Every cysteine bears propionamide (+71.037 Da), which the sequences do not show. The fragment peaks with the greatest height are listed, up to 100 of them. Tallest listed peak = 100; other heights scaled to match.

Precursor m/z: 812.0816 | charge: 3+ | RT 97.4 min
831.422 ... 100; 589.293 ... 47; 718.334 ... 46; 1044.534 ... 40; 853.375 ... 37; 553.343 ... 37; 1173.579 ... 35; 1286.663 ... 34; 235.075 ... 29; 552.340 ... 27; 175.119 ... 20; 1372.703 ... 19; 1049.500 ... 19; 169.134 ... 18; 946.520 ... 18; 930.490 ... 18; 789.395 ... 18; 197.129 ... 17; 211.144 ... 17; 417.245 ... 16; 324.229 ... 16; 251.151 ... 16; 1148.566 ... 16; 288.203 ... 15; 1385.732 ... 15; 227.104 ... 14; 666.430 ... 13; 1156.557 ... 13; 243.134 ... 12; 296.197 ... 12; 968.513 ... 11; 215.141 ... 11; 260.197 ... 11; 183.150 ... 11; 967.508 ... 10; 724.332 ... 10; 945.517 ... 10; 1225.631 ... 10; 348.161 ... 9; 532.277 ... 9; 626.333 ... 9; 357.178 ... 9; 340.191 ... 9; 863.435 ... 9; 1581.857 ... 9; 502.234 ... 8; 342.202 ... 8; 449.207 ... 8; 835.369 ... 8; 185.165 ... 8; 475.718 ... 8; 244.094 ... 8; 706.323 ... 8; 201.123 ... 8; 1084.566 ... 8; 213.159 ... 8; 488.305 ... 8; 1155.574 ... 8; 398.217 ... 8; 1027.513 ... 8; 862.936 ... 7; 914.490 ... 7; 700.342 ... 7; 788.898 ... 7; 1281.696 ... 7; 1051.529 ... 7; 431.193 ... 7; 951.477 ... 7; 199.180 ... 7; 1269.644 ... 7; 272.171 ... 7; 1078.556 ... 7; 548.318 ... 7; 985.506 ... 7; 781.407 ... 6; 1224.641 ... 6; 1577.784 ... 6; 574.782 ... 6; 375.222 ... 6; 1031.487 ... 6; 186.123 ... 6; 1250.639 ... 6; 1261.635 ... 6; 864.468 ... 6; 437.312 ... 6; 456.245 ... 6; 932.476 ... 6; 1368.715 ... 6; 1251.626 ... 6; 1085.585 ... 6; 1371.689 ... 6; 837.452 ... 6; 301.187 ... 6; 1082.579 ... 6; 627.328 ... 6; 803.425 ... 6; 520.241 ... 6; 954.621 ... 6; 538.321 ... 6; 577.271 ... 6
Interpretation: SM(+15.99)ITAGFEPVVIENVLEGDELR
Reliability: 0.99
Theoretical neutral mass: 2433.2097 Da | Precursor mass error: +5.4 ppm | Intensity explained: 61% | Taxon: Homo sapiens | Observed mass: 2433.223 Da | Residues whose order the peaks leave open: S1-M2, P9-V10
Labelled peaks: 169.134 is internal PV-28, 175.119 is y(1), 185.165 is internal VI-28, 197.129 is internal PV, 213.159 is internal VI, 215.141 is internal IT, 227.104 is internal EP, 235.075 is b(2), 243.134 is internal IE, 244.094 is internal EN, 288.203 is y(2), 296.197 is internal PVV, 342.202 is internal VIE, 348.161 is b(3), 357.178 is internal IEN, 417.245 is y(3), 431.193 is b(4)-18, 449.207 is b(4), 456.245 is b(5)-64, 502.234 is b(5)-18, 520.241 is b(5), 532.277 is y(4), 538.321 is internal PVVIE, 577.271 is b(6), 589.293 is y(5), 706.323 is b(7)-18, 718.334 is y(6), 724.332 is b(7), 831.422 is y(7), 835.369 is b(8)-18, 853.375 is b(8), 930.490 is y(8), 985.506 is b(10)-64, 1027.513 is y(9)-17, 1031.487 is b(10)-18, 1044.534 is y(9), 1049.500 is b(10), 1084.566 is b(11)-64, 1148.566 is b(11), 1155.574 is y(10)-18, 1156.557 is y(10)-17, 1173.579 is y(10), 1269.644 is y(11)-17, 1286.663 is y(11), 1368.715 is y(12)-17, 1385.732 is y(12), 1581.857 is y(14)

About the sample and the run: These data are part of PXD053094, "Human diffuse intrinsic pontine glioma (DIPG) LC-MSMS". Sample species: Homo sapiens. Whole-cell lysates of DIPG cells immunoprecipitated with anti-Flag affinity gel, eluates run on SDS-PAGE, Coomassie-stained bands excised, in-gel digested and analysed by LC-MS/MS on a Q Exactive HF; database search against human UniProt at 1% FDR. Protein cleavage by trypsin. The spectra come from Q Exactive HF, and fragmentation was by HCD.